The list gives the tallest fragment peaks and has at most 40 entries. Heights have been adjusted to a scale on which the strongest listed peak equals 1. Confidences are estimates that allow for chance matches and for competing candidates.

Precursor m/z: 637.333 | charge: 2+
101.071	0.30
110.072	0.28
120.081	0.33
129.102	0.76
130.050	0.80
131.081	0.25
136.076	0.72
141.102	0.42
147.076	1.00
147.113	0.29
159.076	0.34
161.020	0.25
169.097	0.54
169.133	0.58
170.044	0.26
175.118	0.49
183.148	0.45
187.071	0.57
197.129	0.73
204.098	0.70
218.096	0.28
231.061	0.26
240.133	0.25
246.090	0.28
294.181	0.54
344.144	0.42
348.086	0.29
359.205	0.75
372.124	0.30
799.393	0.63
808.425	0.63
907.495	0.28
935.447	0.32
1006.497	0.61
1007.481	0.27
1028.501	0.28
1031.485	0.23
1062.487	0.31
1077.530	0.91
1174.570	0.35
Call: VPAASRPVEYGQ (98%)
Calculated monoisotopic mass: 1272.6463 Da; Intensity explained: 53%; Bonds covered: 7 of 11; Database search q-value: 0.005; Measured neutral mass: 1272.651 Da
Labelled peaks:
| m/z | ion |
|---|---|
| 147.076 | y1 |
| 204.098 | y2 |
| 935.447 | y8 |
| 1006.497 | y9 |
| 1077.530 | y10 |
| 1174.570 | y11 |
| 197.129 | b2 |
| 907.495 | b9 |
| 130.050 | y1-NH3 |
| 187.071 | y2-NH3 |
| 169.133 | a2 |
| 131.081 | internal AS-CO |
| 141.102 | internal PA-CO |
| 159.076 | internal AS |
| 169.097 | internal PA |
| 240.133 | internal PAA |
| 101.071 | immonium Q |
| 136.076 | immonium Y |

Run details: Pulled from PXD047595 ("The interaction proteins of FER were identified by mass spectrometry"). Species of origin: Arabidopsis thaliana. Proteolytic enzyme: trypsin. The measurements used Q Exactive Plus as the mass spectrometer and HCD for fragmentation.